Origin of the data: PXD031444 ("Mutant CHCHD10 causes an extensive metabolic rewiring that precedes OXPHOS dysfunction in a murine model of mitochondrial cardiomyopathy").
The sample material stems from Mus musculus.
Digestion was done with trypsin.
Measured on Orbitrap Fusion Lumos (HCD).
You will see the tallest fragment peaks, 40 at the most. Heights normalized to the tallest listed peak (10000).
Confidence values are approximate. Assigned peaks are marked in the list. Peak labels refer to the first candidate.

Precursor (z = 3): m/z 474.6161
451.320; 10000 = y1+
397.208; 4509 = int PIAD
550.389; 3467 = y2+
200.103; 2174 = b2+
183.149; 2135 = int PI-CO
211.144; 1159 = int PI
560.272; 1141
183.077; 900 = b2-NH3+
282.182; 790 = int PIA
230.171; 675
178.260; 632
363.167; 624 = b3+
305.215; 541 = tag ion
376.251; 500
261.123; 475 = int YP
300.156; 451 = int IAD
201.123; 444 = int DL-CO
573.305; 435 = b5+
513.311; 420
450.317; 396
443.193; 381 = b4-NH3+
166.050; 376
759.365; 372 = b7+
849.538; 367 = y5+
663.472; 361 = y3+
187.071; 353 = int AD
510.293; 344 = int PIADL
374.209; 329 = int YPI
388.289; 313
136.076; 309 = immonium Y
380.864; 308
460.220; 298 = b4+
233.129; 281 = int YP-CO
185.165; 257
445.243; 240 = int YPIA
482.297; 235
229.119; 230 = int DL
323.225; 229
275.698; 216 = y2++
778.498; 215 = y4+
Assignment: AQYPIADLVK[TMTpro], near certain, 99%
Molecular formula: C60[13C]7H109N13[15N]2O18
Calculated mass: 1420.8251 Da
Precursor mass error: +1.0 ppm
Neutral mass: 1420.826 Da